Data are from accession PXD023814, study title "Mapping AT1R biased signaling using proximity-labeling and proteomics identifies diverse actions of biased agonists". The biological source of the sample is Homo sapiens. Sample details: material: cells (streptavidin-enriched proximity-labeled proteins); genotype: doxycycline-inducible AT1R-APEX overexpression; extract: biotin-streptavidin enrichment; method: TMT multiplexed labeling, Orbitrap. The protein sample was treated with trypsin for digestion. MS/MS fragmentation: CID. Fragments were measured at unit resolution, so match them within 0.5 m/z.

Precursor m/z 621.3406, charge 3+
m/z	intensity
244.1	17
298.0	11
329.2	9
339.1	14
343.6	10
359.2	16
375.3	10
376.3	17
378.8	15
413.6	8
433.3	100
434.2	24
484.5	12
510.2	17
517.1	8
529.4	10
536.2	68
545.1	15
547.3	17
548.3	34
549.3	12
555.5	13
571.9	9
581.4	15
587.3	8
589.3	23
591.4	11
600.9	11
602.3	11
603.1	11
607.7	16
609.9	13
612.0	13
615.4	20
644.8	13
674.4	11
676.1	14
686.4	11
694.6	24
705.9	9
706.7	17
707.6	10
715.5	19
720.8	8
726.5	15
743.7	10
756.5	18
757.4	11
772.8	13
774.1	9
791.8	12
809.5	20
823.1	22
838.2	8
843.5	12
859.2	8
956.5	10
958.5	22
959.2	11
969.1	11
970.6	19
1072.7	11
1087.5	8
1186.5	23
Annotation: y1 (376.3) | y2 (433.3) | y3 (548.3) | y7++ (510.2) | b2 (529.4) | b4 (756.5) | b5 (843.5) | b6 (958.5) | b7++ (536.2) | b8 (1186.5) | b10++ (715.5) | y2 iso1 (434.2) | y3 iso1 (549.3) | b4 iso1 (757.4)
Leading candidate: (tmt)-IWNLSDIDQDGK(tmt) (99%)
Calculated mass: 1860.9987 Da; Bonds covered: 9 of 11; From protein: Intersectin-1 (ITSN1, Q15811); Protein positions: 262-273; Observed mass: 1861.000 Da; Specificity: one end was not made by the enzyme